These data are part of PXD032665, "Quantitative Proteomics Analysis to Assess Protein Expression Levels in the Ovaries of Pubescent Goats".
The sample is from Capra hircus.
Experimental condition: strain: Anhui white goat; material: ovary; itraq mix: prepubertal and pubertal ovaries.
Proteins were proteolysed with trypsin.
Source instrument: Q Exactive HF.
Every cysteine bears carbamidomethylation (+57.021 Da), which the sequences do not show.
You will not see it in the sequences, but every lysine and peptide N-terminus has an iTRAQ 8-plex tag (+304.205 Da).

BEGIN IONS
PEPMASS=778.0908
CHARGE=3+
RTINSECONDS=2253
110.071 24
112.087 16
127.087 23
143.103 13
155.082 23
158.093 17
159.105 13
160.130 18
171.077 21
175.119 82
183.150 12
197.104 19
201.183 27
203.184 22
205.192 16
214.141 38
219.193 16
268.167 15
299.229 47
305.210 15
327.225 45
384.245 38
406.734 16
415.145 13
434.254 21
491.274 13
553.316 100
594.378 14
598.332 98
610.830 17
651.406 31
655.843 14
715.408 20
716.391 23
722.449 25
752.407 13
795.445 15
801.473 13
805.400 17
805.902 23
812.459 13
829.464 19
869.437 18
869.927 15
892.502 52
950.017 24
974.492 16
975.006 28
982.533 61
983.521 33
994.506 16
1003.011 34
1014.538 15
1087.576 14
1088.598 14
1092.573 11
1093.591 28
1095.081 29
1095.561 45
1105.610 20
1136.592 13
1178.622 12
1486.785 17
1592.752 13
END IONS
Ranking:
* EGPAGLP[Oxidation]GIDGRPGPIGPAGAR: low
Observed mass: 2331.251 Da
Annotation: [(175.119, "y(1)+"), (795.445, "y(9)+"), (892.502, "y(10)+"), (1105.610, "y(12)+"), (553.316, "y(12)++"), (610.830, "y(13)++"), (752.407, "y(16)++"), (950.017, "y(21)++"), (434.254, "b(1)+"), (491.274, "b(2)+"), (716.391, "b(5)+"), (829.464, "b(6)+"), (158.093, "y(1)-NH3+"), (1088.598, "y(12)-NH3+"), (1486.785, "y(16)-NH3+"), (801.473, "a(6)+"), (268.167, "int(GPI)"), (112.087, "immonium R-NH3")]